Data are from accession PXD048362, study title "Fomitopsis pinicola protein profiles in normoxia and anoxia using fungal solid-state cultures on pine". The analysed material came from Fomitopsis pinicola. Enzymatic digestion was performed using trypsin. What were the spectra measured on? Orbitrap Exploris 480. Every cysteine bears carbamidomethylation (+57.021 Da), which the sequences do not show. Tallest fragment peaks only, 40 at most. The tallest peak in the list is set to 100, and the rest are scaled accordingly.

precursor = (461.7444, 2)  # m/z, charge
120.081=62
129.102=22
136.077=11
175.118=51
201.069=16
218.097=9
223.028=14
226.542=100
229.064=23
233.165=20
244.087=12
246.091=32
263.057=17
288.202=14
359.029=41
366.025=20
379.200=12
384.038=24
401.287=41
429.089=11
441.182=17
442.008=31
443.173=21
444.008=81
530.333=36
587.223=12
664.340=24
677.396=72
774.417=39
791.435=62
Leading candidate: MNFEIIR
Estimated probability: 99%
Other possibilities: none found
Modified residues: none; Formula: C41H67N11O11S; Calculated mass: 921.4742 Da; Precursor mass error: +0.0 ppm; Share of listed intensity explained: 47%; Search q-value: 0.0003; Measured neutral mass: 921.474 Da
Marked peaks: y5 (677.396), imm F (120.081), y6 (791.435), y1 (175.118), y3 (401.287), y6-NH3 (774.417), y4 (530.333), b2 (246.091), b2-NH3 (229.064), y2 (288.202), a2 (218.097)